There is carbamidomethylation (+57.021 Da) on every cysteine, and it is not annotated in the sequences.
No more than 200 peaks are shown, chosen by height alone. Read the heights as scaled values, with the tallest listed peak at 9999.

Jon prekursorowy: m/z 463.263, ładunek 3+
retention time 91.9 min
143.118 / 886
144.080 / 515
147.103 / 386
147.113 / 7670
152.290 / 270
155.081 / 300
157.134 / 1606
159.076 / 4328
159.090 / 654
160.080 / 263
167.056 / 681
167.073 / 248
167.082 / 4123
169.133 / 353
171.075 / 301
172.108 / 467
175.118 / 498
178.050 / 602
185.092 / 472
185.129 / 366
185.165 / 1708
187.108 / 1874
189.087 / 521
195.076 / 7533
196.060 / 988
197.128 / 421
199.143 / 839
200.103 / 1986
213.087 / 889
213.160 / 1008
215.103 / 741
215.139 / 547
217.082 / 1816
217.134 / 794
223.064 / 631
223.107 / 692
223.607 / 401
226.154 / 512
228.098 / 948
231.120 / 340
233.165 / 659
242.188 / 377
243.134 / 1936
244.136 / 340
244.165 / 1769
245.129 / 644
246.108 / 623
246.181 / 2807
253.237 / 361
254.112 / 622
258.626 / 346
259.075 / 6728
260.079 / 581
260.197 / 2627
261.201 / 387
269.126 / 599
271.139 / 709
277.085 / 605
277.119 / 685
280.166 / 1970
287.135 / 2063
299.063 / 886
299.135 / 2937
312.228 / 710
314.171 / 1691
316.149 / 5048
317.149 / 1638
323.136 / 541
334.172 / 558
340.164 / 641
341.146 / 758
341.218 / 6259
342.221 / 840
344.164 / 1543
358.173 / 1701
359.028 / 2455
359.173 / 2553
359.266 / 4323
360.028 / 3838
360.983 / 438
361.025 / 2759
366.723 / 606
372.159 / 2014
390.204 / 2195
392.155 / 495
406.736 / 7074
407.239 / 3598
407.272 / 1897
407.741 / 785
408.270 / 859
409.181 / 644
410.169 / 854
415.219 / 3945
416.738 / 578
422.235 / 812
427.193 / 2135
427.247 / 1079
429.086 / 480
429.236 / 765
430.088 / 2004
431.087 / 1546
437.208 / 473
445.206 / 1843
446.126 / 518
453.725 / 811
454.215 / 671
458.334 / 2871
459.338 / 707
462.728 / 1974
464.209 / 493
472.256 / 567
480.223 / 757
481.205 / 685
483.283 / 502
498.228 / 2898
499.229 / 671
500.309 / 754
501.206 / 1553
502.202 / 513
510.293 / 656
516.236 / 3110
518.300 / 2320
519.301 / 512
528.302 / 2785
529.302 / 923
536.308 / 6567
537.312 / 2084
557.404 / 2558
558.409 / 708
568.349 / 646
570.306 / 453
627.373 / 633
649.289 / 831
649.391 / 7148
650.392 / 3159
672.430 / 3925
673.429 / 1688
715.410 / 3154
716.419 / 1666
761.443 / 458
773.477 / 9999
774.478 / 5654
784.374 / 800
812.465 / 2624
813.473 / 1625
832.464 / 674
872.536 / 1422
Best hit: SASAQAVTDVVLVK, confident, 99%
PTMs: none; Calculated monoisotopic mass: 1386.7718 Da; Backbone bonds with an ion: 12 of 13; Observed mass: 1386.767 Da; Order taken from the database: S1-A2
Peak assignments: 147.113 y1 | 159.076 b2 | 160.080 b2 isotope | 228.098 b3-H2O | 246.108 b3 | 246.181 y2 | 269.126 int. SAQ-H2O | 271.139 int. AQA | 287.135 int. SAQ | 299.135 b4-H2O | 312.228 int. VVL | 314.171 int. DVV | 316.149 int. VTD | 317.149 b4 | 358.173 int. ASAQ | 359.266 y3 | 415.219 int. VTDV | 427.193 b5-H2O | 445.206 b5 | 458.334 y4 | 459.338 y4 isotope | 498.228 b6-H2O | 499.229 b6-H2O isotope | 516.236 b6 | 557.404 y5 | 558.409 y5 isotope | 672.430 y6 | 673.429 y6 isotope | 773.477 y7 | 774.478 y7 isotope | 872.536 y8

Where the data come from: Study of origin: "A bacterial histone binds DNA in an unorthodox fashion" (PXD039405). Cleaved with trypsin. Peptides were fragmented with HCD.